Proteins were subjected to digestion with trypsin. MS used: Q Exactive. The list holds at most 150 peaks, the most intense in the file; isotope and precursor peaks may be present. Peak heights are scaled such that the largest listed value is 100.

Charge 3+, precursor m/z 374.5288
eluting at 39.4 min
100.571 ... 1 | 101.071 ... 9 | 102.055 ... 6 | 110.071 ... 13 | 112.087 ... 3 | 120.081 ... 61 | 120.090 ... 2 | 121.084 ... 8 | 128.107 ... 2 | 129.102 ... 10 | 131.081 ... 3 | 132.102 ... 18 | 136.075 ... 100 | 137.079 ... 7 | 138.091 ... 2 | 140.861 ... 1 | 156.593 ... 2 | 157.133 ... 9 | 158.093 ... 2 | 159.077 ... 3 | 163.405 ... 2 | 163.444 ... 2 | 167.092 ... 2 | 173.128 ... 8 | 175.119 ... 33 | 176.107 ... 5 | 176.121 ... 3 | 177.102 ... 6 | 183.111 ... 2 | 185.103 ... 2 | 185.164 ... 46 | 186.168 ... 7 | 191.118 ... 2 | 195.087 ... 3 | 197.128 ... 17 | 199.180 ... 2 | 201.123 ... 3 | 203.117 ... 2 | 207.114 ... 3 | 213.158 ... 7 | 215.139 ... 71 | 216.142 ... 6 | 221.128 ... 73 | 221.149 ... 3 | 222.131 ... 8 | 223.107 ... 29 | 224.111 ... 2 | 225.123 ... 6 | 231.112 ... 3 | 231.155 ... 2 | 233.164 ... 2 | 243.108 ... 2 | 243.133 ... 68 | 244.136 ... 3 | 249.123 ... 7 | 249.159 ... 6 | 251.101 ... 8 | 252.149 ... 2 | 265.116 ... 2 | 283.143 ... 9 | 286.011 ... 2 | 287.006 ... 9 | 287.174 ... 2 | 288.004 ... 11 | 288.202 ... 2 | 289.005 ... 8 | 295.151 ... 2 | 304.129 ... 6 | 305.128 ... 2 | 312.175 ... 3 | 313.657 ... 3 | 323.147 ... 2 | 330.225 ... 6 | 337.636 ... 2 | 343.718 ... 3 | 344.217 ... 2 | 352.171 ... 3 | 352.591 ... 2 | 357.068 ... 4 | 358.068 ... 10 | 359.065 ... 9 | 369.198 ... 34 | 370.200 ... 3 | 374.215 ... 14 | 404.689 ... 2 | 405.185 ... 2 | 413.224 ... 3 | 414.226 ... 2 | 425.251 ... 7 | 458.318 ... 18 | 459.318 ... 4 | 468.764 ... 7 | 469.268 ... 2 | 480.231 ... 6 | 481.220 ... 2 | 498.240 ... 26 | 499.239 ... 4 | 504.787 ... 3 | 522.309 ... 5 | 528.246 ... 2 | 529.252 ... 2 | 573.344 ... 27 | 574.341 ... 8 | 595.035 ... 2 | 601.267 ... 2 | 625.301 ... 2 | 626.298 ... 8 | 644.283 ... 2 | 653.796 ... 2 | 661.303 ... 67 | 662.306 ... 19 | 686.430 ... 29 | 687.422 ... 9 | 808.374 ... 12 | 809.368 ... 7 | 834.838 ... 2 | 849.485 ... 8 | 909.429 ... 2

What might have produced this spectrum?
LVTFYEGHR
Estimated confidence: near certain

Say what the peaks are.
175.119  y1
312.175  y2
156.593  y2 2+
369.198  y3
185.103  y3 2+
498.240  y4
661.303  y5
808.374  y6
404.689  y6 2+
909.429  y7
213.158  b2
158.093  y1-NH3
295.151  y2-NH3
352.171  y3-NH3
480.231  y4-H2O
481.220  y4-NH3
644.283  y5-NH3
185.164  a2
167.092  internal GH-CO
173.128  internal VT-CO
183.111  internal VT-H2O
195.087  internal GH
201.123  internal VT
221.128  internal TF-CO
231.112  internal TF-H2O
249.123  internal TF
102.055  immonium E
110.071  immonium H
112.087  immonium R-NH3
120.081  immonium F
136.075  immonium Y
121.084  immonium F 13C
137.079  immonium Y 13C
176.121  y1 13C
186.168  a2 13C
222.131  internal TF-CO 13C
370.200  y3 13C
499.239  y4 13C
662.306  y5 13C

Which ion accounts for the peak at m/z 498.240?
The identity of the m/z 498.240 peak is y4: the last 4 residues (EGHR), charge 1+.

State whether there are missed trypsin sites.
No.

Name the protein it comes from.
Ketimine reductase mu-crystallin (A0A480NX20), residues 76 to 84 (shared; other genes: 2).